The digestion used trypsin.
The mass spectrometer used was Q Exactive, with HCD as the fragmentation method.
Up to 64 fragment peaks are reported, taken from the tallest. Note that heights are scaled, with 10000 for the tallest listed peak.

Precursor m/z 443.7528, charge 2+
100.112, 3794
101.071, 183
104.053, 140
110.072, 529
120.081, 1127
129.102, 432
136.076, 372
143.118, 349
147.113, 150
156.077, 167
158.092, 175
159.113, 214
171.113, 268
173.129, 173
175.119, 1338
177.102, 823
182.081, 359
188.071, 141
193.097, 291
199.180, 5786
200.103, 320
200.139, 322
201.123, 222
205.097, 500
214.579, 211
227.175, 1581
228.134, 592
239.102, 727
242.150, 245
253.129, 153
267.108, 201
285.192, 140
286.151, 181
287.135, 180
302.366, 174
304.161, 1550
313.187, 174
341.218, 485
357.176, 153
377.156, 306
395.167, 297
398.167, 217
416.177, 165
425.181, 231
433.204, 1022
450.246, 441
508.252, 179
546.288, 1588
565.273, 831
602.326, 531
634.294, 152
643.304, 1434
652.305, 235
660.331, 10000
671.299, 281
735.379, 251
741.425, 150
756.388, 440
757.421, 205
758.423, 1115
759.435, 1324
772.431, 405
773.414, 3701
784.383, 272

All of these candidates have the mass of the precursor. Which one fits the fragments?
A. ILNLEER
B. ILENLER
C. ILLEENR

The peptide is ILNLEER (A). For the b and y ions, the match counts are 8 for A, 5 for B and 4 for C.

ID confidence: 99%
Annotated peaks: y(1) 175.119; y(2) 304.161; y(3) 433.204; y(4) 546.288; y(5) 660.331; y(6) 773.414; b(2) 227.175; b(3) 341.218; y(1)-NH3 158.092; y(2)-H2O 286.151; y(2)-NH3 287.135; y(3)-NH3 416.177; y(5)-NH3 643.304; y(6)-NH3 756.388; a(2) 199.180; int(LN-CO) 200.139; int(LN) 228.134; int(NLE) 357.176